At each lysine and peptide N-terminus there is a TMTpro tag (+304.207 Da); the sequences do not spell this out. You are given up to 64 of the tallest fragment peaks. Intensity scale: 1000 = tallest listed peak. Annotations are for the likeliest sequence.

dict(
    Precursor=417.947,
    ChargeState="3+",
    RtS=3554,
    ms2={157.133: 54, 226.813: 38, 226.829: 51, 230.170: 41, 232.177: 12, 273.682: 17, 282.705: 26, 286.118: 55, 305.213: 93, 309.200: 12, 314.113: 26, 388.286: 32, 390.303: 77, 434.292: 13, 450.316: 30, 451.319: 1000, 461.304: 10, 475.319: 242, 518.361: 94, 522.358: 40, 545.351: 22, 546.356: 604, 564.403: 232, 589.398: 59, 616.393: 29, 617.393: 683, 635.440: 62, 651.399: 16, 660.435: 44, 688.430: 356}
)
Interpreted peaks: 282.705 = y2^2+, 305.213 = intact tag, 390.303 = a1, 434.292 = y1-NH3, 451.319 = y1, 475.319 = b2, 518.361 = a3, 546.356 = b3, 564.403 = y2, 589.398 = a4, 617.393 = b4, 635.440 = y3, 660.435 = a5, 688.430 = b5
Assignment: LGAAAIK
Estimated confidence: good, 95%
Chemical formula: C45[13C]14H104N10[15N]4O14 | Monoisotopic mass: 1250.8208 Da | Bonds covered: 5 of 6 | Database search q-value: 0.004 | Protein: Probable acetyl-CoA acetyltransferase (Bd2095, Q6MLB9) | Protein positions: 29-35 | Measured neutral mass: 1250.819 Da | Order not fixed by the main ion series: L1-G2

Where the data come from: Sample from Bdellovibrio bacteriovorus HD100. Recorded for this sample: strain: HD100 and K-12 MG1655; material: cell pellet; genotype: wild type; medium: Ca/HEPES buffer. Digested with trypsin. Acquisition instrument: Orbitrap Fusion Lumos.